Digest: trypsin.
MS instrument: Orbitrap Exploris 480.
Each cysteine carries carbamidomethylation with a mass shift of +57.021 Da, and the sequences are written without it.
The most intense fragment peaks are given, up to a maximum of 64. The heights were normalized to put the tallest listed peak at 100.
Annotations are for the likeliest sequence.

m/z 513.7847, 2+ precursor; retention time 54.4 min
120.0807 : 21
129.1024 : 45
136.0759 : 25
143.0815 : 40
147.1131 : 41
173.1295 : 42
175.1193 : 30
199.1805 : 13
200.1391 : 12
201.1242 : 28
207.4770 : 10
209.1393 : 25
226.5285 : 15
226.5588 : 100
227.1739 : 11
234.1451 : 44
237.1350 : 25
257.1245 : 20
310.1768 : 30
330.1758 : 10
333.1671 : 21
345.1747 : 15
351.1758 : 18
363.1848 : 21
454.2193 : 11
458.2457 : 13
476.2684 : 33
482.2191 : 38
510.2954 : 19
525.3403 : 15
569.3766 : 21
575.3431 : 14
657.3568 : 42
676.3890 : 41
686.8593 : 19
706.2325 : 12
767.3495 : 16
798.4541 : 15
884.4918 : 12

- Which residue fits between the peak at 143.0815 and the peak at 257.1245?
  The peaks are 114.0430 apart, matching asparagine (N) with residue mass 114.0429.

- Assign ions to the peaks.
  147.1131 y1 +K | 310.1768 y2 +Y | 510.2954 y4 +TV | 657.3568 y5 +F | 884.4918 y7 +NL | 143.0815 b2 +AA | 257.1245 b3 +N | 129.1024 y1-H2O | 120.0807 F immonium | 136.0759 Y immonium

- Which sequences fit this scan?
  AANLFTVYK (high, 99%)

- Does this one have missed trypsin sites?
  Zero.

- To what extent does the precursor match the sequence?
  The mass error is +0.3 ppm, as the calculated m/z is 513.7846.